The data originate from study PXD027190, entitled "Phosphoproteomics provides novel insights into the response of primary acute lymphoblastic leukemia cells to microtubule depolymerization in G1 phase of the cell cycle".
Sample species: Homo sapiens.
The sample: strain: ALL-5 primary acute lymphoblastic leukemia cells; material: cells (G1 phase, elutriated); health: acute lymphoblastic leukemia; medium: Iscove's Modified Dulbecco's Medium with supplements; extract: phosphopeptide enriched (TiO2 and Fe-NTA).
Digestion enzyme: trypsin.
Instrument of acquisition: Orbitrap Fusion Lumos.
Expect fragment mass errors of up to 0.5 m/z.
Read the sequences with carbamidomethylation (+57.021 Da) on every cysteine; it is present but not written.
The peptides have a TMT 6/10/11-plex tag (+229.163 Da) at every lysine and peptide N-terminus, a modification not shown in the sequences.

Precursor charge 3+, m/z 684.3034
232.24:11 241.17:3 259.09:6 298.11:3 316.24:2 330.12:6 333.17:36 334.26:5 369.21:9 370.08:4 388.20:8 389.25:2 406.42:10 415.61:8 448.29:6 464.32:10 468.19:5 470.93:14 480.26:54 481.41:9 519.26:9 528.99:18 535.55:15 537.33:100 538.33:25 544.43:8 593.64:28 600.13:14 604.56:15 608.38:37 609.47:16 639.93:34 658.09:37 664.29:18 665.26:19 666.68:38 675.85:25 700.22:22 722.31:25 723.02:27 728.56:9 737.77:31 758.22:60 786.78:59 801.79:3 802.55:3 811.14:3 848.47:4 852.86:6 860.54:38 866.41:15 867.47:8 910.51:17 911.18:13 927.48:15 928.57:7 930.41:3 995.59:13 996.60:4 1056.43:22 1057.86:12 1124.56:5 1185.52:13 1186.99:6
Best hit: AFSS(+79.97)PQEEEEAGFTGR [85%]; alternatively AFS(+79.97)SPQEEEEAGFTGR [15%]
Elemental formula: C82[13C]4H129N21[15N]O34P; Precursor mass error: +0.0 ppm; Matched intensity: 65%; Protein: Elongin-A (ELOA, Q14241); Organism: Homo sapiens; Precursor neutral mass: 2049.888 Da
Fragment ions for the leading candidate: {"y2": 232.24, "y3-17": 316.24, "y3": 333.17, "y7(2+)": 369.21, "b2": 448.29, "y4": 480.26, "y4+i": 481.41, "y5-18": 519.26, "b7(2+)": 528.99, "b3": 535.55, "y5": 537.33, "y5+i": 538.33, "b8-98(2+)": 544.43, "b8(2+)": 593.64, "y6": 608.38, "y6+i": 609.47, "b9(2+)": 658.09, "b10(2+)": 722.31, "b12-98(2+) or y7": 737.77, "b11(2+)": 758.22, "b12(2+)": 786.78, "b13-98(2+)": 811.14, "y8-18": 848.47, "y8": 866.41, "y8+i": 867.47, "b14(2+) or b6-17": 910.51, "b6": 927.48, "b6+i": 928.57, "y9": 995.59, "y9+i": 996.60, "b7": 1056.43, "y10": 1124.56, "b8": 1185.52}